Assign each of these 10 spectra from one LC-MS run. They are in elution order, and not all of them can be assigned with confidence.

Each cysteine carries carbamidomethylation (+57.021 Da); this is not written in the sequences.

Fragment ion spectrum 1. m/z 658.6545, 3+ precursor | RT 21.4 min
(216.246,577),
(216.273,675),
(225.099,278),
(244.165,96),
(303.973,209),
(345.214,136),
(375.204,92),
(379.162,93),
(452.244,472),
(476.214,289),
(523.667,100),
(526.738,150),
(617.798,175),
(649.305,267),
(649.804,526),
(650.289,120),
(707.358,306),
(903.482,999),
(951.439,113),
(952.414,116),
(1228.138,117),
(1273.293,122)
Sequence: SHPETTSQTTPVSSSTPTK as its M+1 isotope
Probability correct: 60%
Peak identities: 903.482 = y9, 452.244 = y9^2, 707.358 = y7, 476.214 = b9-H2O^2, 225.099 = b2, 526.738 = b10-H2O^2, 345.214 = y3

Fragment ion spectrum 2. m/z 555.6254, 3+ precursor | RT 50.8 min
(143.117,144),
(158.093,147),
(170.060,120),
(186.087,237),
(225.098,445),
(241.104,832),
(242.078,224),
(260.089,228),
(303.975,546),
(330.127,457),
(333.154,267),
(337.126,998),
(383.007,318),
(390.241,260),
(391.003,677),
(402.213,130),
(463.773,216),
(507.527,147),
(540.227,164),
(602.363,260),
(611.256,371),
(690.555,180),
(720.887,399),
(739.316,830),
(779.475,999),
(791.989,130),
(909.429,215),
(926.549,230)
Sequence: unidentified

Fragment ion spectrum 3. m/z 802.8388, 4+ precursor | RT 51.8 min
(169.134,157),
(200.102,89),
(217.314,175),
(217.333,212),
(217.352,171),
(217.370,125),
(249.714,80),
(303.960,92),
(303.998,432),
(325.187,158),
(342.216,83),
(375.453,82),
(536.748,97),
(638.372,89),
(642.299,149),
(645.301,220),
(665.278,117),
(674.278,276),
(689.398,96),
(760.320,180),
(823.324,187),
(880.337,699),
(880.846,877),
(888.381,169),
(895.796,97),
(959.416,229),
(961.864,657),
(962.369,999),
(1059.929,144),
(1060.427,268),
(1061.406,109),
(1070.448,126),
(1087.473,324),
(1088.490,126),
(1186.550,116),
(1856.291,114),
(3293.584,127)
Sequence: RSYTRFEEDDDDDDYPVQAQDGSYYR as its M+3 isotope
Probability correct: 90%
PTMs: none | Molecular formula: C136H189N37O54 | Bond coverage: 8 of 25
Peak identities: 962.369 = b15^2 iso1, 880.846 = b14^2 iso1, 880.337 = b14^2, 961.864 = b15^2, 1087.473 = y9, 1060.427 = b17^2 iso1, 959.416 = y8, 645.301 = y5, 760.320 = y6, 888.381 = y7, 325.187 = int(PVQ), 642.299 = y11^2, 1059.929 = b17^2, 1070.448 = y9-NH3, 1186.550 = y10

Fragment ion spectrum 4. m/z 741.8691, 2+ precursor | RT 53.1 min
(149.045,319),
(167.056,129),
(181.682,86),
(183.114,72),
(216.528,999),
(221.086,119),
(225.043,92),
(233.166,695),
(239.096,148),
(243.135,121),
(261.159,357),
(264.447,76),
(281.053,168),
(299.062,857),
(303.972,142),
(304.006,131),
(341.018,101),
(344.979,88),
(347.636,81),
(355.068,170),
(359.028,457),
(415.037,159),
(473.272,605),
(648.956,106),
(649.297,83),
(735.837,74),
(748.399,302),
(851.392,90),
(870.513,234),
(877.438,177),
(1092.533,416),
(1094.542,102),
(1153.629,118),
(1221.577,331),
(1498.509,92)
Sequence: FLESQEFQPSAAK as its M+1 isotope
Probability correct: 90%
PTMs: none | Molecular formula: C67H100N16O22 | Bond coverage: 5 of 12 | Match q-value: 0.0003
Peak identities: 233.166 = a2, 473.272 = y5, 1092.533 = y10, 261.159 = b2, 1221.577 = y11, 748.399 = y7, 877.438 = y8

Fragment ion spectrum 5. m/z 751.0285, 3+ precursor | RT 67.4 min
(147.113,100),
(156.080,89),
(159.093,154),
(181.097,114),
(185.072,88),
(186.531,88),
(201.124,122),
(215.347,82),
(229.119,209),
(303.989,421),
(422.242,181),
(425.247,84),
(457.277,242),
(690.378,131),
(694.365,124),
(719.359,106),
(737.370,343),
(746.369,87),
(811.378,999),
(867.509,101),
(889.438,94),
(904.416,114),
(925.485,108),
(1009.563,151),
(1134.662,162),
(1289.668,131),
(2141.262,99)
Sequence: LDLTWPPTHADEQPGQTSEK as its M+1 isotope
Probability correct: 90%
PTMs: none | Molecular formula: C98H148N26O35 | Bond coverage: 5 of 19 | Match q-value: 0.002
Peak identities: 811.378 = y15^2, 229.119 = b2, 159.093 = imm(W), 201.124 = a2, 904.416 = y16^2, 147.113 = y1, 746.369 = y7

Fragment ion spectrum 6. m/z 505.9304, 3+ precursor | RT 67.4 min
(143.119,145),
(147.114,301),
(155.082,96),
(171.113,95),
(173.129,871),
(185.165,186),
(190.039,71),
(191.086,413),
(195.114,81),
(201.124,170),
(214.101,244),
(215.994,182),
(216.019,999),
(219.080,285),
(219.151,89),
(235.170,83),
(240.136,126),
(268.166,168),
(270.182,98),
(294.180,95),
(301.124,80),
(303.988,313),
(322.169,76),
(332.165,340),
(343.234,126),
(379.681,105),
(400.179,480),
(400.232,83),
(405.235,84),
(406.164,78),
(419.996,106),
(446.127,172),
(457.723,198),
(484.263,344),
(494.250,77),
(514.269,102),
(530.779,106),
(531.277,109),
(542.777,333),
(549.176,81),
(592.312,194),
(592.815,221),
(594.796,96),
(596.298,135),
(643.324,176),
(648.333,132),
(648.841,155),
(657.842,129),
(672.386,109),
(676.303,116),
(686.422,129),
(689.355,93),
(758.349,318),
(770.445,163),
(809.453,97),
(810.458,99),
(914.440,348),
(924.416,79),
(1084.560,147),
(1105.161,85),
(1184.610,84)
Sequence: M(+15.99)ALVGLGVDHDMLK as its M+1 isotope
Probability correct: 99%
PTMs: oxidation on M1 | Molecular formula: C65H111N17O20S2 | Bond coverage: 8 of 13 | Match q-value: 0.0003
Peak identities: 191.086 = a2, 914.440 = y8, 484.263 = p-CH4SO^3, 332.165 = b3, 542.777 = y10^2, 758.349 = y6, 147.114 = y1, 219.080 = b2, 592.815 = y11^2 iso1, 457.723 = y8^2, 592.312 = y11^2, 643.324 = y5, 268.166 = b3-CH4SO, 1084.560 = y10, 379.681 = y6^2, 514.269 = y9^2, 270.182 = int(LVG), 155.082 = b2-CH4SO, 322.169 = y5^2

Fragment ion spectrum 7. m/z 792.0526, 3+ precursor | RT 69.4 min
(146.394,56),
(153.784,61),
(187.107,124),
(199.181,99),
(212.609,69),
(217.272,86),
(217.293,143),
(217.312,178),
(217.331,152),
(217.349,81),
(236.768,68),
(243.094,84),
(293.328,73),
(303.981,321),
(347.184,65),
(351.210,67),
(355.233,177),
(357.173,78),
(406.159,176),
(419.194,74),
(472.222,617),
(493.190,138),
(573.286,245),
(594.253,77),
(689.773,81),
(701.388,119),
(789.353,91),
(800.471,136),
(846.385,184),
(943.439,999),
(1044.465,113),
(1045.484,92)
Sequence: LLQFAQVGDASAETPGSEPEAEK
Probability correct: 90%
PTMs: none | Molecular formula: C102H160N26O39 | Error: +1.0 ppm | Bond coverage: 8 of 22 | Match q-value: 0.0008
Peak identities: 943.439 = y9, 472.222 = y9^2, 573.286 = y5, 846.385 = y8, 355.233 = b3, 800.471 = b7, 701.388 = b6, 1044.465 = y10, 199.181 = a2, 789.353 = y7

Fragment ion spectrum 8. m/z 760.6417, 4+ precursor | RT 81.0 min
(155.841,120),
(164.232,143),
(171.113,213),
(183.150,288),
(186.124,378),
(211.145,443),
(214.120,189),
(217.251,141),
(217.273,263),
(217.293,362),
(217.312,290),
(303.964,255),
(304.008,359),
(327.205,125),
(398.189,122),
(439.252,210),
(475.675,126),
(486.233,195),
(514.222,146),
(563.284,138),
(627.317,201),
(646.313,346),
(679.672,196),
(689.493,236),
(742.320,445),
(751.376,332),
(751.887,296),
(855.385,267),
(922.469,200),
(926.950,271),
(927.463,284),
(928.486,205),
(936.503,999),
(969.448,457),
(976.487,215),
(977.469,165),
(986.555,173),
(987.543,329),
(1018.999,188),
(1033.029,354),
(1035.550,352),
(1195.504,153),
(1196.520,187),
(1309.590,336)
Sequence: M(+15.99)HLEGTGINPTPVDLHELQLSLQQHSK as its M+1 isotope
Probability correct: 60%
Peak identities: 936.503 = y16^2, 969.448 = b9, 742.320 = b7, 1035.550 = y18^2, 627.317 = y5, 977.469 = b18-NH3^2, 398.189 = b3

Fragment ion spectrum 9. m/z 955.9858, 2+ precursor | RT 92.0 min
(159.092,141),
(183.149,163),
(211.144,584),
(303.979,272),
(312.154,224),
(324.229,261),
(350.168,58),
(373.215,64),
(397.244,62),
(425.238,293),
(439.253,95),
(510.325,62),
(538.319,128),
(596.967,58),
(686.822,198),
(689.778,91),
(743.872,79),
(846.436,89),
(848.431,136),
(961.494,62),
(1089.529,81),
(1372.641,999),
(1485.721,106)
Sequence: DVPIIPADQDWSGVELR as its M+1 isotope
Probability correct: 90%
PTMs: none | Molecular formula: C85H132N22O28 | Bond coverage: 6 of 16 | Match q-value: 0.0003
Peak identities: 1372.641 = y12, 211.144 = int(PI), 425.238 = b4, 324.229 = int(PII), 312.154 = b3, 686.822 = y12^2, 183.149 = int(PI-CO), 159.092 = imm(W), 848.431 = y15^2, 538.319 = b5, 1485.721 = y13, 846.436 = y7, 1089.529 = y9, 397.244 = a4, 510.325 = a5

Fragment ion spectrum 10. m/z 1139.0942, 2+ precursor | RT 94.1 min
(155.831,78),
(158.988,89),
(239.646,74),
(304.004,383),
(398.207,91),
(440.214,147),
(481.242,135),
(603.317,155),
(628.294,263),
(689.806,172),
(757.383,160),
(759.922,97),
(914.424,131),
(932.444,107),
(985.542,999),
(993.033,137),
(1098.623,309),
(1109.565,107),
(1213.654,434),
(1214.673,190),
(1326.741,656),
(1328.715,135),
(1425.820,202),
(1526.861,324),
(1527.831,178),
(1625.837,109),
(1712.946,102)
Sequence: EYPSSSVTVLDLPSVVQTAQR as its M+1 isotope
Probability correct: 90%
PTMs: none | Molecular formula: C99H162N26O35 | Bond coverage: 8 of 20 | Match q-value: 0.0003
Peak identities: 985.542 = y9, 1326.741 = y12, 1213.654 = y11, 1526.861 = y14, 1098.623 = y10, 1425.820 = y13, 603.317 = y5, 932.444 = b9-H2O, 1712.946 = y16

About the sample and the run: Sampled organism(s): Danio rerio. Conditions of this sample: material: photoreceptor outer segments (retina); genotype: bbs1 knockout; time: adult, 5 months; extract: sucrose gradient enriched outer segments. Digestion enzyme: trypsin. Instrument = Q Exactive HF; fragmentation = HCD.